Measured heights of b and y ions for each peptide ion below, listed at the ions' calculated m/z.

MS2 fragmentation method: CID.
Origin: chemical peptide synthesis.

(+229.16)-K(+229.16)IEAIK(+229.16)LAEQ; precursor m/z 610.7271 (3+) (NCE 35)
294.218 | 0.250 (b1++); 350.760 | 0.150 (b2++);
415.281 | 0.800 (b3++); 450.800 | 0.550 (b4++);
460.240 | 0.050 (y4+); 507.342 | 0.400 (b5++);
587.428 | 0.150 (b1+); 685.971 | 0.650 (b6++);
700.512 | 0.250 (b2+); 742.513 | 0.550 (b7++);
778.031 | 0.950 (b8++); 817.498 | 0.300 (y5+);
829.555 | 0.500 (b3+); 842.552 | 1.000 (b9++);
900.592 | 0.100 (b4+); 930.582 | 0.150 (y6+);
1001.619 | 0.250 (y7+); 1013.676 | 0.100 (b5+);
1130.662 | 0.100 (y8+); 1243.746 | 0.100 (y9+)

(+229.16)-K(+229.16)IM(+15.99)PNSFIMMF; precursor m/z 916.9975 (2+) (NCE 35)
297.127 | 0.010 (y2+); 428.167 | 0.020 (y3+);
529.825 | 0.030 (b5++); 541.251 | 0.080 (y4+);
573.341 | 0.110 (b6++); 587.428 | 0.080 (b1+);
646.875 | 0.440 (b7++); 700.512 | 0.080 (b2+);
703.418 | 0.940 (b8++); 768.938 | 1.000 (b9++);
834.458 | 0.840 (b10++); 847.548 | 0.160 (b3+);
889.395 | 0.070 (y7+); 986.447 | 0.060 (y8+);
1058.643 | 0.030 (b5+); 1133.483 | 0.010 (y9+);
1145.675 | 0.020 (b6+); 1292.744 | 0.040 (b7+);
1405.828 | 0.060 (b8+); 1536.868 | 0.020 (b9+)

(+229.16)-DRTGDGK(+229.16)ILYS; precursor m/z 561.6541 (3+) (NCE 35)
251.153 | 0.043 (b2++); 269.113 | 0.043 (y2+);
301.677 | 0.021 (b3++); 330.187 | 0.032 (b4++);
345.197 | 0.064 (b1+); 387.701 | 1.000 (b5++);
501.298 | 0.011 (b2+); 541.308 | 0.202 (y8++);
594.841 | 0.032 (b7++); 651.383 | 0.096 (b8++);
669.883 | 0.149 (y10++); 707.925 | 0.202 (b9++);
774.394 | 0.064 (b5+); 789.456 | 0.032 (b10++);
909.561 | 0.457 (y6+); 1081.609 | 0.011 (y8+)

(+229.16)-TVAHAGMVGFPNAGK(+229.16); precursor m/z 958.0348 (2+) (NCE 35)
331.218 | 0.080 (b1+); 376.276 | 0.080 (y1+);
430.286 | 0.220 (b2+); 433.297 | 0.110 (y2+);
460.264 | 0.020 (y7++); 501.323 | 0.340 (b3+);
504.334 | 0.090 (y3+); 527.289 | 0.020 (b9++);
600.823 | 0.020 (b10++); 618.377 | 0.030 (y4+);
638.382 | 0.410 (b4+); 639.347 | 0.080 (y11++);
706.371 | 0.020 (b12++); 707.877 | 0.060 (y12++);
709.419 | 0.340 (b5+); 715.430 | 1.000 (y5+);
741.890 | 0.010 (b13++); 743.395 | 0.040 (y13++);
766.441 | 0.160 (b6+); 792.930 | 0.030 (y14++);
862.498 | 0.180 (y6+); 897.481 | 0.350 (b7+);
919.520 | 0.720 (y7+); 996.550 | 0.390 (b8+);
1018.588 | 0.320 (y8+); 1053.571 | 0.190 (b9+);
1149.629 | 0.090 (y9+); 1200.640 | 0.410 (b10+);
1206.650 | 0.570 (y10+); 1277.687 | 0.400 (y11+);
1411.735 | 0.030 (b12+); 1414.746 | 0.220 (y12+);
1482.772 | 0.050 (b13+); 1485.783 | 0.140 (y13+);
1539.794 | 0.040 (b14+); 1584.852 | 0.030 (y14+)

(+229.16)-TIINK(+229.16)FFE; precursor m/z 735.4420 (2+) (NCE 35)
295.129 | 0.010 (y2+); 331.218 | 0.240 (b1+);
400.231 | 0.180 (y4++); 442.197 | 0.010 (y3+);
444.302 | 0.320 (b2+); 457.253 | 0.250 (y5++);
513.795 | 0.020 (y6++); 514.847 | 0.470 (b5++);
557.386 | 0.280 (b3+); 570.337 | 0.530 (y7++);
588.381 | 1.000 (b6++); 661.915 | 0.840 (b7++);
671.429 | 0.550 (b4+); 799.455 | 0.180 (y4+);
913.498 | 0.450 (y5+); 1026.582 | 0.470 (y6+);
1028.687 | 0.040 (b5+); 1139.666 | 0.350 (y7+);
1175.755 | 0.010 (b6+)

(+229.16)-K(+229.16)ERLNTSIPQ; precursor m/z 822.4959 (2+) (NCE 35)
244.129 | 0.110 (y2+); 550.353 | 0.060 (b5++);
587.428 | 0.080 (b1+); 600.877 | 0.040 (b6++);
644.393 | 0.640 (b7++); 700.935 | 1.000 (b8++);
716.471 | 0.140 (b2+); 749.461 | 0.360 (b9++);
772.420 | 0.030 (y7+); 872.572 | 0.020 (b3+);
928.521 | 0.090 (y8+); 1057.564 | 0.050 (y9+);
1099.699 | 0.020 (b5+); 1200.746 | 0.020 (b6+);
1287.779 | 0.060 (b7+); 1400.863 | 0.500 (b8+)

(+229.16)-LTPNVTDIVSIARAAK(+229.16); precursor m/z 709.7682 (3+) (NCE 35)
343.254 | 0.160 (b1+); 373.248 | 0.010 (y5++);
376.276 | 0.130 (y1+); 429.790 | 0.030 (y6++);
444.302 | 0.200 (b2+); 447.313 | 0.080 (y2+);
473.306 | 0.040 (y7++); 518.350 | 0.130 (y3+);
522.840 | 0.030 (y8++); 541.355 | 0.010 (b3+);
579.382 | 0.510 (y9++); 636.896 | 0.060 (y10++);
655.398 | 0.130 (b4+); 674.451 | 0.050 (y4+);
736.954 | 0.070 (y12++); 745.488 | 0.040 (y5+);
754.466 | 0.060 (b5+); 793.975 | 0.040 (y13++);
805.477 | 0.090 (b13++); 840.996 | 0.020 (b14++);
842.501 | 1.000 (y14++); 855.514 | 0.030 (b6+);
858.572 | 0.030 (y6+); 876.514 | 0.070 (b15++);
893.025 | 0.540 (y15++); 945.604 | 0.090 (y7+);
970.541 | 0.370 (b7+); 1044.673 | 0.060 (y8+);
1083.625 | 0.040 (b8+); 1157.757 | 0.030 (y9+);
1182.693 | 0.020 (b9+); 1272.784 | 0.020 (y10+);
1373.831 | 0.030 (y11+)

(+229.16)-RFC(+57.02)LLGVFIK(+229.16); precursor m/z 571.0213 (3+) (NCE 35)
245.184 | 0.020 (y2++); 267.173 | 0.010 (b2++);
318.718 | 0.020 (y3++); 347.189 | 0.050 (b3++);
368.252 | 0.010 (y4++); 376.276 | 0.690 (y1+);
386.271 | 0.070 (b1+); 396.763 | 0.020 (y5++);
403.731 | 0.120 (b4++); 453.305 | 0.040 (y6++);
460.273 | 0.200 (b5++); 488.784 | 0.480 (b6++);
489.360 | 1.000 (y2+); 509.847 | 0.020 (y7++);
533.340 | 0.060 (b2+); 538.318 | 0.900 (b7++);
589.862 | 0.020 (y8++); 611.852 | 0.900 (b8++);
636.428 | 0.810 (y3+); 663.396 | 0.020 (y9++);
668.394 | 0.260 (b9++); 693.370 | 0.040 (b3+);
735.497 | 0.120 (y4+); 792.518 | 0.290 (y5+);
806.454 | 0.060 (b4+); 905.602 | 0.040 (y6+);
919.539 | 0.070 (b5+); 976.560 | 0.160 (b6+);
1075.628 | 0.120 (b7+); 1222.697 | 0.040 (b8+)

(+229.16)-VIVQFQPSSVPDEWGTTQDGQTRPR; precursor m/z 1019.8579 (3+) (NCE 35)
329.239 | 0.160 (b1+); 357.704 | 0.600 (y6++);
415.217 | 0.010 (y7++); 428.273 | 0.020 (y3+);
442.323 | 0.190 (b2+); 529.320 | 0.030 (y4+);
541.391 | 0.210 (b3+); 657.379 | 0.010 (y5+);
669.450 | 0.340 (b4+); 701.845 | 0.380 (y12++);
714.401 | 0.490 (y6+); 766.366 | 1.000 (y13++);
816.518 | 0.200 (b5+); 823.880 | 0.010 (y14++);
829.427 | 0.030 (y7+); 872.406 | 0.230 (y15++);
921.940 | 0.070 (y16++); 944.577 | 0.740 (b6+);
957.486 | 0.020 (y8+); 965.456 | 0.050 (y17++);
1008.972 | 0.070 (y18++); 1041.629 | 0.040 (b7+);
1057.499 | 0.410 (y19++); 1058.534 | 0.070 (y9+);
1121.528 | 0.090 (y20++); 1128.661 | 0.040 (b8+);
1195.062 | 0.400 (y21++); 1215.693 | 0.080 (b9+);
1216.603 | 0.060 (y11+); 1259.091 | 0.210 (y22++);
1308.625 | 0.480 (y23++); 1314.762 | 0.220 (b10+);
1365.167 | 0.600 (y24++); 1393.701 | 0.080 (b23++);
1402.682 | 0.020 (y12+); 1411.815 | 0.020 (b11+);
1442.227 | 0.080 (b24++); 1526.842 | 0.280 (b12+);
1531.725 | 0.080 (y13+); 1655.884 | 0.080 (b13+);
1743.804 | 0.030 (y15+); 1841.964 | 0.010 (b14+);
1842.873 | 0.020 (y16+)

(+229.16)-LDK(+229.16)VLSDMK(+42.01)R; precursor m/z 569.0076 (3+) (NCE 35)
175.119 | 0.040 (y1+); 343.254 | 0.040 (b1+);
345.224 | 0.010 (y2+); 408.273 | 0.100 (b3++);
457.807 | 0.130 (b4++); 458.281 | 0.310 (b2+);
476.265 | 0.520 (y3+); 514.349 | 0.170 (b5++);
557.865 | 0.040 (b6++); 591.292 | 0.020 (y4+);
615.379 | 1.000 (b7++); 624.371 | 0.410 (y8++);
678.324 | 0.090 (y5+); 680.899 | 0.190 (b8++);
681.884 | 0.140 (y9++); 765.952 | 0.280 (b9++);
791.408 | 0.080 (y6+); 890.476 | 0.040 (y7+)